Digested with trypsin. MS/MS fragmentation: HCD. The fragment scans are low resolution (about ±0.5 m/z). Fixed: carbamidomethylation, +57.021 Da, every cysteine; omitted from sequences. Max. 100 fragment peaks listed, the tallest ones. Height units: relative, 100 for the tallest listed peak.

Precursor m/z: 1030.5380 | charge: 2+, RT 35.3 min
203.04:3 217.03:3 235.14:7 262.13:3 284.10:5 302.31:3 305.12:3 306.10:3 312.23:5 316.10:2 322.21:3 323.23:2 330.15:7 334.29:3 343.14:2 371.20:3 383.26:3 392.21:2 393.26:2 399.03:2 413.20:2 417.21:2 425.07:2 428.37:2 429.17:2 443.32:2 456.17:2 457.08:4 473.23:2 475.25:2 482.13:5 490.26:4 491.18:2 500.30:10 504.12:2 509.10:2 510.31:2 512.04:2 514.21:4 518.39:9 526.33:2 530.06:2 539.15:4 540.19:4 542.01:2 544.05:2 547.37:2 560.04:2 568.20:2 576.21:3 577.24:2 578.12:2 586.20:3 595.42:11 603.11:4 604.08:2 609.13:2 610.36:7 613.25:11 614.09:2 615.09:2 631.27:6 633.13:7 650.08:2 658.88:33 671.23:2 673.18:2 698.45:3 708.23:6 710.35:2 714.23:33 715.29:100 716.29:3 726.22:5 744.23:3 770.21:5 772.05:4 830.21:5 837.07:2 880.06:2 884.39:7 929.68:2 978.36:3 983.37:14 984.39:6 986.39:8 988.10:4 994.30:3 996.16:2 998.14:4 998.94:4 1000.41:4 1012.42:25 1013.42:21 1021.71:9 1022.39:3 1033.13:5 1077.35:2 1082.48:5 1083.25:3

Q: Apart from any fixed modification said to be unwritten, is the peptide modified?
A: No reportable modification.

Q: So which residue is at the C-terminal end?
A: Arginine, R.

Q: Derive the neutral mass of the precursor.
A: Applying (m/z − 1.00728) × 2 yields 2059.061 Da.

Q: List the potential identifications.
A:
1. TTVSELLPHVVNHGTYHR (prob. 99%)

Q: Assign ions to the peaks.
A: 312.23 is y2 +HR; 475.25 is y3 +Y; 576.21 is y4 +T; 884.39 is y7 +NHG; 983.37 is y8 +V; 1082.48 is y9 +V; 658.88 is y11^2 +PH; 715.29 is y12^2 +L; 203.04 is b2 +TT; 631.27 is b6; 714.23 is b13^2; 284.10 is b3-H2O; 371.20 is b4-H2O; 500.30 is b5-H2O; 613.25 is b6-H2O; 1021.71 is p-H2O^2; 614.09 is b6-H2O M+1; 984.39 is y8 M+1